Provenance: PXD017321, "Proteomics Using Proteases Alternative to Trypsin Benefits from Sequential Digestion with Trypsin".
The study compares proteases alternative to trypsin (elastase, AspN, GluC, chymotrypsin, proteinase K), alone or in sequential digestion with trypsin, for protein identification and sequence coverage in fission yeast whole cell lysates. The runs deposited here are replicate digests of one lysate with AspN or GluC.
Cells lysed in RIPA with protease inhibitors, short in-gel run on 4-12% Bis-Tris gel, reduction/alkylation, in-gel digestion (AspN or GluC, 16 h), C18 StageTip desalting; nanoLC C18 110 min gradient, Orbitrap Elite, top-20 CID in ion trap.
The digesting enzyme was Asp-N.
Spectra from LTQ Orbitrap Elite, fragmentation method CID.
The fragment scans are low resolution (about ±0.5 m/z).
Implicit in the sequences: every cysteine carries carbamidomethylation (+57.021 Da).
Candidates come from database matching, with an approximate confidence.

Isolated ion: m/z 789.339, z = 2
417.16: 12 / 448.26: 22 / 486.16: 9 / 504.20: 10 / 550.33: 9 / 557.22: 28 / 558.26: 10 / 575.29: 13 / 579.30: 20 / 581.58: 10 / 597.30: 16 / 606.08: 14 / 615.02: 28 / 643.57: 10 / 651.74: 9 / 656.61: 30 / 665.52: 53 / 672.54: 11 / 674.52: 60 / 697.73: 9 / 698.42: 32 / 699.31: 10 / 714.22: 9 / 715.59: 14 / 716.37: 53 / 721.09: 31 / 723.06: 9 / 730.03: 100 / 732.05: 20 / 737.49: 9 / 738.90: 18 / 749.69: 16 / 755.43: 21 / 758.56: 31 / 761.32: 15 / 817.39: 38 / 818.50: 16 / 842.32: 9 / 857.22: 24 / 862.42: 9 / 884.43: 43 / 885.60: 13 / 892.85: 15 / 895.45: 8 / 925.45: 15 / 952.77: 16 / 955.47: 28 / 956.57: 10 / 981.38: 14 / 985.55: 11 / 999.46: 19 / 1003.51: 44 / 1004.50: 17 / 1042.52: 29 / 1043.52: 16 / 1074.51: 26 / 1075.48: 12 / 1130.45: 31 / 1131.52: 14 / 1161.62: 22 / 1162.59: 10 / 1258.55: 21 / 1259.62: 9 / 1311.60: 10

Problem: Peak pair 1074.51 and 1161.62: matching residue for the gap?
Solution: Taking the difference yields 87.11, in agreement with serine (S), residue mass 87.03.

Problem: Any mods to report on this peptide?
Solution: No, none.

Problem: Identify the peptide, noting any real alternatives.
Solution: DDWSAWTHMKAET (99%)

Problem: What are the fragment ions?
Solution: [(448.26, "y4"), (579.30, "y5"), (716.37, "y6"), (817.39, "y7"), (1003.51, "y8"), (1074.51, "y9"), (1161.62, "y10"), (674.52, "y11(2+)"), (732.05, "y12(2+)"), (417.16, "b3"), (504.20, "b4"), (575.29, "b5"), (761.32, "b6"), (862.42, "b7"), (999.46, "b8"), (1130.45, "b9"), (1258.55, "b10"), (730.03, "b12(2+)"), (486.16, "b4-H2O"), (557.22, "b5-H2O"), (981.38, "b8-H2O"), (1311.60, "b11-H2O"), (665.52, "b11(2+) or y11-H2O(2+)"), (558.26, "b5-H2O M+1"), (818.50, "y7 M+1"), (1004.50, "y8 M+1"), (1075.48, "y9 M+1"), (1131.52, "b9 M+1"), (1162.59, "y10 M+1"), (1259.62, "b10 M+1")]

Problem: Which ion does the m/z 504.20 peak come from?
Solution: m/z 504.20 = b4; the first 4 residues (DDWS), charge 1+.

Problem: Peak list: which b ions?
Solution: b3, b4, b5, b6, b7, b8, b9, b10 and b12.

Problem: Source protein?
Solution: Enolase 1-1 (eno101, P40370), residues 301 to 313.

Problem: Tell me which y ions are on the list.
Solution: y4, y5, y6, y7, y8, y9, y10, y11 and y12.